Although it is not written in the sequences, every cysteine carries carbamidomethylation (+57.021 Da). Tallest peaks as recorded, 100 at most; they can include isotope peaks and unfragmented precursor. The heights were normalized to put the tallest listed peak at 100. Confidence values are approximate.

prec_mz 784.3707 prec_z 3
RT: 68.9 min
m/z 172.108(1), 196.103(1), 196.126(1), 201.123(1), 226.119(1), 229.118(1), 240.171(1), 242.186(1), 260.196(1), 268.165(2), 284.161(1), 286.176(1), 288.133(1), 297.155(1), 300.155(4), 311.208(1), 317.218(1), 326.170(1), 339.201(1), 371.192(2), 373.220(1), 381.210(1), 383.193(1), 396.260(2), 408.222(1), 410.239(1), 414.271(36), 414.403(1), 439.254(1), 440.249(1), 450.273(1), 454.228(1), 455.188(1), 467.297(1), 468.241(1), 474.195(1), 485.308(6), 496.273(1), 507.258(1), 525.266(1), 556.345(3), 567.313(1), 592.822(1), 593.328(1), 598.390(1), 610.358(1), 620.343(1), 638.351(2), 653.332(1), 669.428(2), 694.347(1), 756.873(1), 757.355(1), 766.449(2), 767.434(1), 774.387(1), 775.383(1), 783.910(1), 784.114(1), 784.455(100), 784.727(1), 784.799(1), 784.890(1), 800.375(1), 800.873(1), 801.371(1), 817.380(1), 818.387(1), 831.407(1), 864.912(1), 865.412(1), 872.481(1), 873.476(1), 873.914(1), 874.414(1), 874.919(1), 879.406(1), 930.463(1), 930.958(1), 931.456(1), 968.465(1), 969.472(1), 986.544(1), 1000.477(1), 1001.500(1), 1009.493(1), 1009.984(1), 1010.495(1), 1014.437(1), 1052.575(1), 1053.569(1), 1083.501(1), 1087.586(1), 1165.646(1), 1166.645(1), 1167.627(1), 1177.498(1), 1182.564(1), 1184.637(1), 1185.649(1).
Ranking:
#1 DAFGTIFSGSSVVDHHNTAGFGK	uncertain
What each peak is: y4-NH3²⁺ = 196.103 | y4 = 408.222 | b5-H2O = 474.195 | y7 = 694.347 | y15²⁺ = 756.873 | y16²⁺ = 800.375 | y16²⁺ 13C = 800.873 | y16²⁺ 13C2 = 801.371 | y8 = 831.407 | y17-H2O²⁺ = 864.912 | y17-H2O²⁺ 13C = 865.412 | y17²⁺ = 873.914 | y17²⁺ 13C = 874.414 | y17²⁺ 13C2 = 874.919 | y18²⁺ = 930.463 | y18²⁺ 13C = 930.958 | y18²⁺ 13C2 = 931.456 | y9 = 968.465 | y9 13C = 969.472 | y20-H2O²⁺ = 1000.477 | y20²⁺ = 1009.493 | y10 = 1083.501 | y11 = 1182.564

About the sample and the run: Species of origin: Segatella baroniae B14. Conditions of this sample: strain: B14; material: cells; medium: M2-B. Protein cleavage by trypsin. The instrument was Q Exactive HF, and the fragmentation method was HCD.